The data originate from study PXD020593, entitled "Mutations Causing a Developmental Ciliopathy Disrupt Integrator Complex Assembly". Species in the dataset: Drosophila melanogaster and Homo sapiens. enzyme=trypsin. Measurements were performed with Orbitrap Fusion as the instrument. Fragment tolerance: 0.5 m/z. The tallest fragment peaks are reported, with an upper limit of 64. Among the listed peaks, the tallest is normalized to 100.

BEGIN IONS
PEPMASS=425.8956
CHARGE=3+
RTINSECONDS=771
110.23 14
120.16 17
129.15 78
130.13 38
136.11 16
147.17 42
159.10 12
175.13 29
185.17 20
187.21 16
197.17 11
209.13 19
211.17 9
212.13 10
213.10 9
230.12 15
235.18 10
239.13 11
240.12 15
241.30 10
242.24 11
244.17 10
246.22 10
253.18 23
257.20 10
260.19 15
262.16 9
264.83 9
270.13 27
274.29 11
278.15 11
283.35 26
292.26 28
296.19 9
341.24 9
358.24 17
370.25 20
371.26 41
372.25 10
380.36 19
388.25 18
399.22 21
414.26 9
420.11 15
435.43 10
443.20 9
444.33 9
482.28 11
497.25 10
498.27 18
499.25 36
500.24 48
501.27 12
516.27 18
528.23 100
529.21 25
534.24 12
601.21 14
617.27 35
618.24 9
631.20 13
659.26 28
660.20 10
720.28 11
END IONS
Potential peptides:
1) LREEMTQQLK	near certain
Modifications: none; Molecular formula: C53H94N16O18S; Calculated monoisotopic mass: 1274.6653 Da; Precursor error: -0.2 ppm; Backbone bonds with an ion: 8 of 9; Species: Drosophila melanogaster; Observed mass: 1274.665 Da; Order taken from the database: L1-R2
Fragment annotation: 129.15 y(1)-H2O; 147.17 y(1); 260.19 y(2); 264.83 b(4)^2+; 270.13 b(2); 370.25 y(3)-H2O; 371.26 a(3); 388.25 y(3); 399.22 b(3); 498.27 y(4)-H2O; 499.25 y(4)-NH3; 516.27 y(4); 528.23 b(4); 529.21 b(4) 13C; 617.27 y(5); 618.24 y(5) 13C; 659.26 b(5); 660.20 b(5) 13C